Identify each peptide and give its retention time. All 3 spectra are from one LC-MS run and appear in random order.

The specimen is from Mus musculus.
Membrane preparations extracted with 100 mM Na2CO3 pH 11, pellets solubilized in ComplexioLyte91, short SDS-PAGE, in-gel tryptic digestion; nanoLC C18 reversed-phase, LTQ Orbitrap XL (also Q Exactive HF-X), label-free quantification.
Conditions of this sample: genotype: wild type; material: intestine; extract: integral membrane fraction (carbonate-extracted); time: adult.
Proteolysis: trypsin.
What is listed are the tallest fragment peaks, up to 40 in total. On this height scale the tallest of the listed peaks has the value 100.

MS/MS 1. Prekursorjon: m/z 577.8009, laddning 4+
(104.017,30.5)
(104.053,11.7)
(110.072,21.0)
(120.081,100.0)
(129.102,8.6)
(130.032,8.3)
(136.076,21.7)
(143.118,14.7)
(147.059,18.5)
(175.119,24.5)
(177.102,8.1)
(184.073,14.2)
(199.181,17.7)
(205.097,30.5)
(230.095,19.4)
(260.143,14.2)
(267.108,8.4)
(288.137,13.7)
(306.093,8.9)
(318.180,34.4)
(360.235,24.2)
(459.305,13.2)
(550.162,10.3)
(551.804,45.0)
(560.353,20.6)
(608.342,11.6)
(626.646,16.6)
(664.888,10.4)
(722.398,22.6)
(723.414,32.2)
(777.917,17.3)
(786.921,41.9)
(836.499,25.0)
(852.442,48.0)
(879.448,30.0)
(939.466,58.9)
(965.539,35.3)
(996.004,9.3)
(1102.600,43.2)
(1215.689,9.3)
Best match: FGIIC(pam)MEDLIHEIYTVGKR, 0.90
Fragment annotation: 104.05 imm(M), 110.07 imm(H), 120.08 imm(F), 136.08 imm(Y), 175.12 y1, 177.10 a2, 205.10 b2, 260.14 internal IC(pam)-CO, 267.11 internal HE, 288.14 internal IC(pam), 306.09 internal C(pam)M, 318.18 b3, 360.24 y3, 459.31 y4, 550.16 internal C(pam)MED, 551.80 y9^2+, 560.35 y5, 608.34 y10^2+, 626.65 y15^3+, 664.89 y11^2+, 722.40 y12^2+, 723.41 y6, 777.92 y13-H2O^2+, 786.92 y13^2+, 836.50 y7, 852.44 y14^2+, 939.47 y15^2+, 965.54 y8, 996.00 y16^2+, 1102.60 y9, 1215.69 y10
tR = 139.2 min

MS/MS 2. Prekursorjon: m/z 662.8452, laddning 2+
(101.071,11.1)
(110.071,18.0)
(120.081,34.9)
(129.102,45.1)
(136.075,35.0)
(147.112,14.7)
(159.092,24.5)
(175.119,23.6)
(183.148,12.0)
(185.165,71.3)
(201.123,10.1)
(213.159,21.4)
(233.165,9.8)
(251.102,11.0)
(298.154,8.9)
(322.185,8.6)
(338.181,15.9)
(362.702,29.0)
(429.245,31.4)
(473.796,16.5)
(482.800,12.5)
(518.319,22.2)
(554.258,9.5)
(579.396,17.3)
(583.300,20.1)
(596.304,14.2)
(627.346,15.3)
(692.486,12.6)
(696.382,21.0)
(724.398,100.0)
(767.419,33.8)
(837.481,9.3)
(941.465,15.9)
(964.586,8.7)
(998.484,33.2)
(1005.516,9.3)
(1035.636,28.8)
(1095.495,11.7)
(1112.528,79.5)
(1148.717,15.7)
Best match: LVNGC(pam)ALNFFR, 0.90
Fragment annotation: 120.08 imm(F), 175.12 y1, 185.17 a2, 213.16 b2, 322.19 y2, 583.30 y4, 696.38 y5, 767.42 y6, 941.47 y7, 998.48 y8, 1095.50 y9-NH3, 1112.53 y9
tR = 110.8 min

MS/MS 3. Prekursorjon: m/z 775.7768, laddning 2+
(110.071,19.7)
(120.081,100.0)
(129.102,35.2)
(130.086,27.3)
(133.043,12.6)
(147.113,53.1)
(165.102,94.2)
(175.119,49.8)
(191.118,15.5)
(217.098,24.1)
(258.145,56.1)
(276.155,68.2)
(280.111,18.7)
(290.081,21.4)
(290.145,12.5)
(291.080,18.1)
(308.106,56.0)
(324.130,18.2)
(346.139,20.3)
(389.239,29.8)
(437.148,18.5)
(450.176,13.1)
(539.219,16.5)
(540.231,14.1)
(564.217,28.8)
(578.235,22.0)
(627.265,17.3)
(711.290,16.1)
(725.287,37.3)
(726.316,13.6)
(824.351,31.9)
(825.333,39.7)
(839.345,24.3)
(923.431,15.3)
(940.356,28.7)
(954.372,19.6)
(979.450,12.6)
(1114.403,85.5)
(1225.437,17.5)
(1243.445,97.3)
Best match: FC(cam)EC(pam)DNFNC(cam)DR, 0.90
Fragment annotation: 120.08 imm(F), 133.04 imm(C(cam)), 175.12 y1, 280.11 a2, 290.08 internal C(cam)E, 290.15 y2, 308.11 b2, 437.15 b3, 450.18 y3, 564.22 y4, 711.29 y5, 825.33 y6, 940.36 y7, 1114.40 y8, 1225.44 y9-H2O, 1243.45 y9
tR = 59.4 min